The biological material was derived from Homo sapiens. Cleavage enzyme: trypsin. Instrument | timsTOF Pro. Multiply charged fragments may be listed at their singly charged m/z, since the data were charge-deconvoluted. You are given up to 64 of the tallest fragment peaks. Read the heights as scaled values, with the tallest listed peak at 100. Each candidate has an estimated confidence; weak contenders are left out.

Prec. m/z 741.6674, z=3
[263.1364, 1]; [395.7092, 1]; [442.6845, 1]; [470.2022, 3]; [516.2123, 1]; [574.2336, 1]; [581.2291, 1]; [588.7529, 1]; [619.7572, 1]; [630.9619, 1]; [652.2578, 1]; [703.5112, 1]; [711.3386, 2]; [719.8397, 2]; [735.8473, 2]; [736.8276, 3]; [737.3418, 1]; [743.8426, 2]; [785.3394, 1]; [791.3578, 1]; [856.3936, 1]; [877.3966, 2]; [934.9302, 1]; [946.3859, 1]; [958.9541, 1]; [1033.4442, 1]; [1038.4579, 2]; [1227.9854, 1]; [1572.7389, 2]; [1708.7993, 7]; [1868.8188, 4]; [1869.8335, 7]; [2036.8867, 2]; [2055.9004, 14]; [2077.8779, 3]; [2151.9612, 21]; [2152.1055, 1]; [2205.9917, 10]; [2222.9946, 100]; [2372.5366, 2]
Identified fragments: 470.2022 is y3; 581.2291 is y4-18; 652.2578 is b5; 711.3386 is b12-17^2; 719.8397 is b12^2; 735.8473 is y11^2; 785.3394 is y5; 877.3966 is b14^2; 934.9302 is y14^2; 1708.7993 is y13; 1868.8188 is y14; 1869.8335 is y14+i; 2036.8867 is y15-18; 2151.9612 is y16; 2222.9946 is precursor
Suggested sequence: APWC(+57.02)HTTNSQVRWEYC(+57.02)K (confidence 0.90)
Mods: carbamidomethylation on C4 and carbamidomethylation on C16; Formula: C97H139N29O28S2; Calculated monoisotopic mass: 2221.9786 Da; Error: +0.8 ppm; From protein: Plasminogen (PLG, P00747); Taxon: Homo sapiens; Neutral mass: 2221.980 Da